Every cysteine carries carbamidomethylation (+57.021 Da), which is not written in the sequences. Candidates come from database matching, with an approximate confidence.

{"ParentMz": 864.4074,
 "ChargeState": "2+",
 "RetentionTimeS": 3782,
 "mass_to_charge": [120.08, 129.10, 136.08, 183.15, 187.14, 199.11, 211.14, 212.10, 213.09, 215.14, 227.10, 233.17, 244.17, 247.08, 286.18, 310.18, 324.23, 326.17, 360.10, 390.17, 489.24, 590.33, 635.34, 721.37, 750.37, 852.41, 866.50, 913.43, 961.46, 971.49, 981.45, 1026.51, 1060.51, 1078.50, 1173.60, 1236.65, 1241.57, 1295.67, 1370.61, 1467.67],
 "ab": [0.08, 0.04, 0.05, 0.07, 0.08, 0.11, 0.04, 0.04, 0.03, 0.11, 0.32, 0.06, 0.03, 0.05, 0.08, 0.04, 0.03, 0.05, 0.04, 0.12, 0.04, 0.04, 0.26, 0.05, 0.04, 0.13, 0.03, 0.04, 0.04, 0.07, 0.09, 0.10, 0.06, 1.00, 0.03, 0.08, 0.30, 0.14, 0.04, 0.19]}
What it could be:
- LFPEYPEMMSNTLR [0.90]
Precursor error: -3.2 ppm | Explained intensity: 66% | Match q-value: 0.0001 | Residues whose order the peaks leave open: L1-F2, S10-R14
Marked peaks: y5+ 590.33, y6+ 721.37, y7+ 852.41, y8+ 981.45, y9+ 1078.50, y10+ 1241.57, y11+ 1370.61, y12+ 1467.67, a2+ 233.17, internal TL-CO 187.14, internal PE-CO 199.11, internal TL 215.14, internal PE 227.10, internal PEY 390.17, F immonium 120.08, Y immonium 136.08
Probable second peptide in the scan: MDEDPILYDPDIYK, charge 2, m/z 863.90; its peaks: b2+ 247.08, y2+ 310.18, y5+ 635.34, y6+ 750.37, y7+ 913.43, y8+ 1026.51, y10+ 1236.65

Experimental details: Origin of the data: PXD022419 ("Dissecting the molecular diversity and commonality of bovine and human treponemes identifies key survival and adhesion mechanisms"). Recorded for this sample: organism: Treponema phagedenis; material: cell pellet. The peptides result from digestion with trypsin. Acquisition instrument: Q Exactive.